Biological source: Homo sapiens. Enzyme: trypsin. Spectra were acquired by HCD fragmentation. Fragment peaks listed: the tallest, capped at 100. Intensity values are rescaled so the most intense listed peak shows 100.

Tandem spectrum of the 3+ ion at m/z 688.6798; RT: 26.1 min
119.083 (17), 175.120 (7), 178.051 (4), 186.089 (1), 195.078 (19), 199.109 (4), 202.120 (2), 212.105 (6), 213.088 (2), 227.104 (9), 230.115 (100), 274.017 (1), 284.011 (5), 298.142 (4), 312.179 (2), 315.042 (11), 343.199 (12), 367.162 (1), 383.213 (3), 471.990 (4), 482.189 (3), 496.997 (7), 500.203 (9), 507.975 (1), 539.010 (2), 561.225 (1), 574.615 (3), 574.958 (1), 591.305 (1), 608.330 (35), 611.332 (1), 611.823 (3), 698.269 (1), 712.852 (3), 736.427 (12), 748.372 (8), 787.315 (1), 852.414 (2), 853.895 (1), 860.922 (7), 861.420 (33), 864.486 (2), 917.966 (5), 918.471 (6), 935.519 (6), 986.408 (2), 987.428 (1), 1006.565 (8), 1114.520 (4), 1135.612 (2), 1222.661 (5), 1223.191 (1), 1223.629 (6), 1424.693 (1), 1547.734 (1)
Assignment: TQIPEASDSQ(+0.98)AAQKPQAHR (99%)
Formula: C85H138N28O32; Explained intensity: 72%; Backbone bonds with an ion: 14 of 18; Source protein: Putative uncharacterized protein ZNF436-AS1 (ZNF436-AS1, Q8NC38); Location: 93-111; Species: Homo sapiens; Order not shown by the fragments: T1-Q2, P4-E5, S7-D8, P15-Q16
Peaks accounted for:
y1	175.120
y2	312.179
y3	383.213
y5	608.330
y6	736.427
y7	864.486
y8	935.519
y9	1006.565
y10	1135.612
y11++	611.823
y13	1424.693
y13++	712.852
y14++	748.372
y16++	861.420
y16+++	574.615
y17++	917.966
b2	230.115
b3	343.199
y5-NH3	591.305
y16-H2O++	852.414
b2-H2O	212.105
b2-NH3	213.088
a2	202.120
int. PE-CO	199.109
int. PE	227.104
int. PEA	298.142
int. PEASD	500.203
y17++ isotope	918.471